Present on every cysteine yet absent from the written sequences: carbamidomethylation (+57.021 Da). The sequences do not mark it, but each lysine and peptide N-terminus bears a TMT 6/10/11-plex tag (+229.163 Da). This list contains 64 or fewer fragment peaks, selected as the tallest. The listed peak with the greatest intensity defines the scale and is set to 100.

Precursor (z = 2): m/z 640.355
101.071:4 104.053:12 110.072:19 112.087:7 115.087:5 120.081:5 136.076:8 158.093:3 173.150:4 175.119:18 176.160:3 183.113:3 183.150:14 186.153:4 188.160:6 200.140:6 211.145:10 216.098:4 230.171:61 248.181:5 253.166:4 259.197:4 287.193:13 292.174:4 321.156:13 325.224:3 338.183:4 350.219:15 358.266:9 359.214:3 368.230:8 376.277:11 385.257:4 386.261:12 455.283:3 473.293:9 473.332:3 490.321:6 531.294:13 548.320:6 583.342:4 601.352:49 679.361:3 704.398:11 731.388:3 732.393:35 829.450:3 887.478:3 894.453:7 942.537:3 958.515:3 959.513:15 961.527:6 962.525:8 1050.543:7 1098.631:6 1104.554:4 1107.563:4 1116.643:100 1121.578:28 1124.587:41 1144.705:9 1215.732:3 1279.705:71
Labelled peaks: {"y2": 338.183, "y4": 548.320, "y5": 679.361, "y7": 894.453, "b1": 287.193, "b2": 386.261, "b3": 473.293, "b4": 601.352, "b5": 732.393, "b6": 829.450, "b7": 942.537, "b8": 1098.631, "y2-NH3": 321.156, "y4-NH3": 531.294, "b3-H2O": 455.283, "b4-H2O": 583.342, "a1": 259.197, "a2": 358.266, "a5": 704.398, "precursor": 1279.705, "imm Q": 101.071, "imm M": 104.053, "imm R-NH3": 112.087, "imm Y": 136.076, "tag ion": 230.171}
Best match: GVSQMPLRY
Confidence in the match: 99%
Modified residues: only the fixed ones
Formula: C54[13C]4H95N14[15N]O15S
Theoretical neutral mass: 1278.6957 Da
Intensity explained: 48%
Bond coverage: 8 of 8
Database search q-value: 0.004
Source protein: Bifunctional purine biosynthesis protein ATIC (ATIC, P31939)
Organism: Homo sapiens
Observed mass: 1278.695 Da
Cleavage: one end was not made by the enzyme

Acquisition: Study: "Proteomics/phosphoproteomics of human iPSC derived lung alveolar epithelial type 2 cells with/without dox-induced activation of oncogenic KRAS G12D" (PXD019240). This one is from Homo sapiens. Sample conditions: strain: iPSC line with NKX2-1 GFP and SFTPC tdTomato reporters; material: iPSC-derived alveolar epithelial type 2 cells; genotype: doxycycline-inducible KRAS G12D in AAVS1; extract: whole proteome; tmt mix: doxycycline vs vehicle. The proteins were cleaved with trypsin. Source instrument: Q Exactive HF-X. The peak lists were processed by MaxQuant, which moves fragments of known charge to their 1+ m/z.